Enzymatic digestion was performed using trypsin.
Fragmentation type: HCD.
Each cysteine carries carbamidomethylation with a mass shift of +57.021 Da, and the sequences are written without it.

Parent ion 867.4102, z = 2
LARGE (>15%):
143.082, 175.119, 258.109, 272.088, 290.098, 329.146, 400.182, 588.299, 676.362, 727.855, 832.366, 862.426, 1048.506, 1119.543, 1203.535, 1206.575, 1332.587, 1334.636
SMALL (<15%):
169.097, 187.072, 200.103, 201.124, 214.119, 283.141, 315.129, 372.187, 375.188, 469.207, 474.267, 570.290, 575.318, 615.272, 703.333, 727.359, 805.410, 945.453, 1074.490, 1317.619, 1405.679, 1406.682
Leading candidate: AAADAQSAWGETTALDR
How sure: 0.99
Could also be: none found
Modifications: none
Elemental formula: C72H112N22O28
Theoretical neutral mass: 1732.8016 Da
Precursor mass error: +2.4 ppm
Matched intensity: 67%
Cleavages seen: 13 of 16
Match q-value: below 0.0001
Ion assignments: 1206.58 y11 | 1048.51 y9 | 862.43 y8 | 1119.54 y10 | 329.15 b4 | 175.12 y1 | 1334.64 y12 | 258.11 AAD internal | 143.08 b2 | 676.36 y6 | 400.18 b5 | 1317.62 y12-NH3 | 805.41 y7 | 187.07 AD internal | 703.33 y13^2+ | 200.10 AQ internal | 214.12 b3 | 474.27 y4 | 372.19 a5 | 1406.68 y13 iso1 | 575.32 y5 | 615.27 b7 | 1405.68 y13 | 315.13 DAQ internal
Likely also present: SSDIEEELEDPGTGEK (2+, m/z 867.88): 290.10 b3 | 588.30 y6 | 832.37 y8 | 945.45 y9 | 1074.49 y10 | 1203.54 y11 | 1332.59 y12